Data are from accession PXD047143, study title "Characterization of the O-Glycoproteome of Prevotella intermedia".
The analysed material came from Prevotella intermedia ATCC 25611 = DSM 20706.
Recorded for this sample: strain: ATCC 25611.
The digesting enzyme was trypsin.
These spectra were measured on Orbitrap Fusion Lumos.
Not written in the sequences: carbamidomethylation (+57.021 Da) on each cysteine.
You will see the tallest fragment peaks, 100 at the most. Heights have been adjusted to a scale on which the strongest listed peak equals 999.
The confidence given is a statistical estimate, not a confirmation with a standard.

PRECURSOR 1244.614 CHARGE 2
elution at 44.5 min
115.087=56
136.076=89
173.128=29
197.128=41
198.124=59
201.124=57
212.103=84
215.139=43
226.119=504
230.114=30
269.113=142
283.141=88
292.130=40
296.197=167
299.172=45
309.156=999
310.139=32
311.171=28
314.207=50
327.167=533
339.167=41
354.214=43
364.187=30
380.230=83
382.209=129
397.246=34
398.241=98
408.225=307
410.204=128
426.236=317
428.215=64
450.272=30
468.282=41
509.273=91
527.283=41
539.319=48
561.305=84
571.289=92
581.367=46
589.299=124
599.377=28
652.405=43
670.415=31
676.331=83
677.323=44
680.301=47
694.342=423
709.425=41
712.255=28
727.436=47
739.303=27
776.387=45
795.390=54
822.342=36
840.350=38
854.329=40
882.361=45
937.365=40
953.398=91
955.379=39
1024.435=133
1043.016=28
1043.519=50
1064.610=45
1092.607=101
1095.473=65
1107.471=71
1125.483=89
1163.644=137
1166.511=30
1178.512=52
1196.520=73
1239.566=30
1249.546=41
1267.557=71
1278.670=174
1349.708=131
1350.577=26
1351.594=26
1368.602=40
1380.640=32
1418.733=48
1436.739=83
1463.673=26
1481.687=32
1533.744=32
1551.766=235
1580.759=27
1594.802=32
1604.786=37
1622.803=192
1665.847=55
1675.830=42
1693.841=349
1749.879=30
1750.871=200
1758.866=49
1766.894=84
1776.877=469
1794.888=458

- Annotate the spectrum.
  269.113 [y2 +YS] | 694.342 [y6] | 795.390 [y7 +T] | 215.139 [b2 +LT] | 314.207 [b3 +V] | 599.377 [b6 +LTA] | 670.415 [b7 +A] | 727.436 [b8 +G] | 1092.607 [b11 +IDH] | 1163.644 [b12 +A] | 1278.670 [b13 +D] | 1349.708 [b14 +A] | 1436.739 [b15 +S] | 1551.766 [b16 +D] | 776.387 [b16 2+] | 1622.803 [b17 +A] | 1693.841 [b18 +A] | 1794.888 [b19 +T] | 676.331 [y6-H2O] | 197.128 [b2-H2O] | 296.197 [b3-H2O] | 581.367 [b6-H2O] | 652.405 [b7-H2O] | 709.425 [b8-H2O] | 1418.733 [b15-H2O] | 1533.744 [b16-H2O] | 1604.786 [b17-H2O] | 1675.830 [b18-H2O] | 1776.877 [b19-H2O] | 1064.610 [a11] | 1594.802 [a17] | 1665.847 [a18] | 1766.894 [a19] | 309.156 [TPQ-H2O internal] | 327.167 [TPQ internal] | 364.187 [TVY internal] | 426.236 [PQTV internal] | 428.215 [TPQT internal] | 589.299 [PQTVY internal] | 136.076 [Imm-Y]

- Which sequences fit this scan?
  LTVLTAAGIDHADASDAATPQTVYS (99%)